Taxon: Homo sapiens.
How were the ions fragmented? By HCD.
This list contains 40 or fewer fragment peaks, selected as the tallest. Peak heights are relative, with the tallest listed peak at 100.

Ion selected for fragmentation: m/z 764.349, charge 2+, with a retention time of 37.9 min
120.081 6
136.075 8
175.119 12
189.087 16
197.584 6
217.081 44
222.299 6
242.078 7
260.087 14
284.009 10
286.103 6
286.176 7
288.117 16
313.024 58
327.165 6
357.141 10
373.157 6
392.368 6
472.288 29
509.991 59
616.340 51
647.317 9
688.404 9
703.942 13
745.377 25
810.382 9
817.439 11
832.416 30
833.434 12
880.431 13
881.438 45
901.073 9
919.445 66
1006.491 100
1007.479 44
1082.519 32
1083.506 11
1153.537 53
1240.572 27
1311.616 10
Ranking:
1. SEASFSSSEGSPLSR - near certain
Intensity explained: 55%
Bond coverage: 10 of 14
Order not fixed by the main ion series: S1-E2, G10-S11, P12-S14
Peak identities: 1006.49 = y10 | 919.45 = y9 | 1153.54 = y11 | 616.34 = y6 | 217.08 = b2 | 832.42 = y8 | 472.29 = y4 | 1240.57 = y12 | 745.38 = y7 | 288.12 = b3 | 189.09 = a2 | 175.12 = y1 | 1311.62 = y13 | 357.14 = b4-18 | 647.32 = y13-18^2+ | 120.08 = imm. F